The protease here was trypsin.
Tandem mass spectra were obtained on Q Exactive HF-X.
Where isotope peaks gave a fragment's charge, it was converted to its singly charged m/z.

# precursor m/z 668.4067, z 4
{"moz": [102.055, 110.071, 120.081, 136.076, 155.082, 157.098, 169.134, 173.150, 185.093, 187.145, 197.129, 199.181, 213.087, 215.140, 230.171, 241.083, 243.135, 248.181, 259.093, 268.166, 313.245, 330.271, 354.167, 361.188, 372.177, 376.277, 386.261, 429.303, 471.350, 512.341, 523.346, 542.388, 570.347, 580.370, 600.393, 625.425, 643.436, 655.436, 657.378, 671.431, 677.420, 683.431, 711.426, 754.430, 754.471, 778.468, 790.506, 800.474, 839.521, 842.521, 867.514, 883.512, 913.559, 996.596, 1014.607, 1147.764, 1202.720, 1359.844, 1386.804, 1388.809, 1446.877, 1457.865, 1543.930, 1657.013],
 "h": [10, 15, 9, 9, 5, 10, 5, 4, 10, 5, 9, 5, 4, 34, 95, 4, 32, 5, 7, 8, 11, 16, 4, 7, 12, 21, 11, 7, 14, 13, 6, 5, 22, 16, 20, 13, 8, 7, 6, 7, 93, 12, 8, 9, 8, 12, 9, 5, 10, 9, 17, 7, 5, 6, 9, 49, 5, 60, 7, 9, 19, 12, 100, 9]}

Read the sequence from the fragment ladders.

From precursor m/z 668.4067 and charge 4+, the neutral mass comes to 2669.598 Da.

y series, C-terminal end first, starting from the mass of water plus a proton (19.018):
y1 376.277: +357.259 = K(+229.16)
y2 523.346: +147.069 = F
y3 580.370: +57.024 = G
y4 677.420: +97.050 = P
y5 790.506: +113.086 = L/I
y6 1147.764: +357.258 = K(+229.16)
y8 1359.844: +212.080 = tentatively D + P, order unknown
y9 1446.877: +87.033 = S
y10 1543.930: +97.053 = P
y11 1657.013: +113.083 = L/I
MH+ exceeds the last y ion by 1013.59, corresponding to a stretch of undetermined residues

b series read N-terminus first; origin at a proton (1.007):
b2 243.135: +242.128 = tentatively E + L/I, order unknown
b3 372.177: +129.042 = E
b5 842.521: +470.344 = tentatively K(+229.16) + L/I, order unknown
b6 913.559: +71.038 = A
b7 1014.607: +101.048 = T

That gives <gap 242.128>E<gap 470.344>ATLPS<gap 212.080>K(tmt)LPGFK(tmt); these steps do not settle the rest. L is written for L/I.

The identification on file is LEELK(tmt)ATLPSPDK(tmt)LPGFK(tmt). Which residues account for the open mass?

LE weighs 242.127, for the gap of 242.128.
LK(tmt) weighs 470.342, for the gap of 470.344.
PD weighs 212.080, for the gap of 212.080.
Peptide mass: 2669.598 Da (calculated).

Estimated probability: 99%
Marked peaks: imm E = 102.055, imm F = 120.081, internal PG = 155.082, internal PS-CO = 157.098, internal PS = 185.093, internal PD = 213.087, a2 = 215.140, tag ion = 230.171, internal EE-H2O = 241.083, b2 = 243.135, internal EE = 259.093, internal LPG = 268.166, b3-H2O = 354.167, b3 = 372.177, y1 = 376.277, internal K(tmt)A = 429.303, internal LK(tmt) = 471.350, y2 = 523.346, internal LK(tmt)A = 542.388, internal PDK(tmt) = 570.347, y3 = 580.370, internal ELK(tmt) = 600.393, internal K(tmt)LPG = 625.425, internal LK(tmt)AT = 643.436, internal SPDK(tmt) = 657.378, internal ELK(tmt)A = 671.431, y4 = 677.420, internal PDK(tmt)L = 683.431, internal PSPDK(tmt) = 754.430, y5 = 790.506, b5 = 842.521, internal PSPDK(tmt)L = 867.514, b6 = 913.559, b7-H2O = 996.596, b7 = 1014.607, y6 = 1147.764, y8 = 1359.844, y9 = 1446.877, y10 = 1543.930, y11 = 1657.013